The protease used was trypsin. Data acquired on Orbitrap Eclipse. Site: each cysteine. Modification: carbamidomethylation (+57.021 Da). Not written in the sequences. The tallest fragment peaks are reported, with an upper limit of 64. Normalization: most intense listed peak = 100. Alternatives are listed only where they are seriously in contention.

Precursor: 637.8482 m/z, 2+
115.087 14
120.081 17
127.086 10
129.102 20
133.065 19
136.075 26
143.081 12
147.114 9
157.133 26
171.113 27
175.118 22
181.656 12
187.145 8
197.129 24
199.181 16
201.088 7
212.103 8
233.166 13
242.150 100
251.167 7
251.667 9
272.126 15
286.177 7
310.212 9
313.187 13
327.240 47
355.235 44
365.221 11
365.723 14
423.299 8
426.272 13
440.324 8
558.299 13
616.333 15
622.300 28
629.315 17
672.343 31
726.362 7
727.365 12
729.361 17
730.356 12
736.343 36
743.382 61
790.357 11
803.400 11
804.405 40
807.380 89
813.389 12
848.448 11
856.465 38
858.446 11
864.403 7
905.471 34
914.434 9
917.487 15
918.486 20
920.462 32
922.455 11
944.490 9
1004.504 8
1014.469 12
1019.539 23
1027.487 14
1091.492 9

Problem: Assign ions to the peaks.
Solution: 175.12 = y1+ +R, 622.30 = y6+, 736.34 = y7+ +N, 807.38 = y8+ +A, 920.46 = y9+ +I, 171.11 = b2+ +LG, 242.15 = b3+ +A, 355.24 = b4+ +L, 558.30 = y6-CH4SO+, 672.34 = y7-CH4SO+, 743.38 = y8-CH4SO+, 790.36 = y8-NH3+, 856.47 = y9-CH4SO+, 327.24 = a4+

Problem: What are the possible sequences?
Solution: LGALIANGAAM[Oxidation]TR
Chance of being right: 0.99

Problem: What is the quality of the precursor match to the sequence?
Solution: Theoretical m/z = 637.8479, thus error = +0.5 ppm.

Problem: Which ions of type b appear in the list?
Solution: b2, b3 and b4.